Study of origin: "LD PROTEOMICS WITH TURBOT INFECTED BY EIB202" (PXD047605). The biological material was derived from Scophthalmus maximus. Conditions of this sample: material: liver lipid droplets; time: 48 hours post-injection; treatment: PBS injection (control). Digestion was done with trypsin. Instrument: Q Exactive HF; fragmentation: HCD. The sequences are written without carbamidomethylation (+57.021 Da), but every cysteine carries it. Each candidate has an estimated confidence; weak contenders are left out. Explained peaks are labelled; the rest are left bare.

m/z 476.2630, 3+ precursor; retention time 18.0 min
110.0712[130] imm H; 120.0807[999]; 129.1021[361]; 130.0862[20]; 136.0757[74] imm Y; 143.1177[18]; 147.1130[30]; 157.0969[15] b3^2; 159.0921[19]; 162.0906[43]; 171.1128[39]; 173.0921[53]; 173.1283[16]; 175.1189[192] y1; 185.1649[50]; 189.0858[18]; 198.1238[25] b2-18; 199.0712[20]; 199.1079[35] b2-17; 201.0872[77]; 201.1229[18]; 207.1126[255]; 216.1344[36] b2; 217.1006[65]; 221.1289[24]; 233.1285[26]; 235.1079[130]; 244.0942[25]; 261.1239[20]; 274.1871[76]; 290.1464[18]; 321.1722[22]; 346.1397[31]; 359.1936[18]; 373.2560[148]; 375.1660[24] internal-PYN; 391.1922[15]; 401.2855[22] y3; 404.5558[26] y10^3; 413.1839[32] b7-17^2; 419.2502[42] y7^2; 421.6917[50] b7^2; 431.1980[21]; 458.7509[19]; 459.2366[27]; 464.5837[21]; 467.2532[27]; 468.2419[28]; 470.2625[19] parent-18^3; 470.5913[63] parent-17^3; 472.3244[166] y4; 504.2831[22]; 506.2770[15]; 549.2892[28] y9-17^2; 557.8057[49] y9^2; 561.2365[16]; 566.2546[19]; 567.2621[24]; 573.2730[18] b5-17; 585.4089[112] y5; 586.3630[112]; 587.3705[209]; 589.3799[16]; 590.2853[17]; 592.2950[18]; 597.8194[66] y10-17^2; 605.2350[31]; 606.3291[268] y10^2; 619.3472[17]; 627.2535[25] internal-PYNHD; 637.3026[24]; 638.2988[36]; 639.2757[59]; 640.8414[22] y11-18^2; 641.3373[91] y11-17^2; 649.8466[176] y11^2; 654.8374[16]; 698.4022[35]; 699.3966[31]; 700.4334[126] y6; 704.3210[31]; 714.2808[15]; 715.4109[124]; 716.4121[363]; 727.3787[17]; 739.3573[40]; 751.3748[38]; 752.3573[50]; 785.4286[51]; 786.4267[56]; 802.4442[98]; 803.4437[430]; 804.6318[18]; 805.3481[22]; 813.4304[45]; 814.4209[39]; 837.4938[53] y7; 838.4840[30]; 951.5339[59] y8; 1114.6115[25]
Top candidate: KSPYNHDIALLR
P(correct): 99%
Modifications: none; Molecular formula: C64H103N19O18; Precursor mass error: -4.0 ppm; Matched intensity: 29%; Bond coverage: 10 of 11; Observed mass: 1425.767 Da; Order taken from the database: none
Likely interfering peptide: FSENVVVR, charge 2, m/z 475.26; its peaks: 235.1079: b2, 274.1871: y2, 373.2560: y3, 586.3630: y5, 715.4109: y6, 802.4442: y7